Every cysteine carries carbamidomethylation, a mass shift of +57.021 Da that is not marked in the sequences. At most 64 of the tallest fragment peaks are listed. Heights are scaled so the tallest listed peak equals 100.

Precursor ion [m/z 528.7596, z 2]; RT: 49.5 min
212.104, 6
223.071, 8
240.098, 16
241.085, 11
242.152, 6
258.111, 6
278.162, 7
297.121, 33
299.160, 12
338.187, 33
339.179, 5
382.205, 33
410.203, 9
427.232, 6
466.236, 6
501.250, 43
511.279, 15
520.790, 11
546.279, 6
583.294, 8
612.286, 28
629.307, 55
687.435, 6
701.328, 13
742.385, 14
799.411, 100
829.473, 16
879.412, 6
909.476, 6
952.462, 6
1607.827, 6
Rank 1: EQGLQYYR
How sure: 99%
Mods: none | Precursor mass error: +1.0 ppm | Share of listed intensity explained: 70% | Bonds covered: 5 of 7
Marked peaks: [(799.411, "y6"), (629.307, "y4"), (501.250, "y3"), (338.187, "y2"), (297.121, "b3-18"), (612.286, "y4-17"), (240.098, "b2-18"), (742.385, "y5"), (701.328, "b6-18"), (241.085, "b2-17"), (410.203, "b4-18"), (242.152, "internal LQ"), (258.111, "b2"), (427.232, "internal QGLQ")]

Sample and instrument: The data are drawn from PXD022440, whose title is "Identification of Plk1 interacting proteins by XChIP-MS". The sample was prepared from Xenopus laevis. Formaldehyde cross-linked nuclei, sonication, immunoprecipitation with anti-Plk1 or pre-immune serum on protein A Sepharose, short SDS-PAGE, in-gel trypsin digestion; nanoRSLC C18 75 cm, 180 min gradient, TripleTOF 4600, DDA top 20 CID. Recorded for this sample: material: chromatin immunoprecipitate from sperm nuclei replicated in egg extract; extract: formaldehyde cross-linked chromatin immunoprecipitation, in-gel tryptic digest. Protease used: trypsin. Mass spectrometer used: TripleTOF 4600.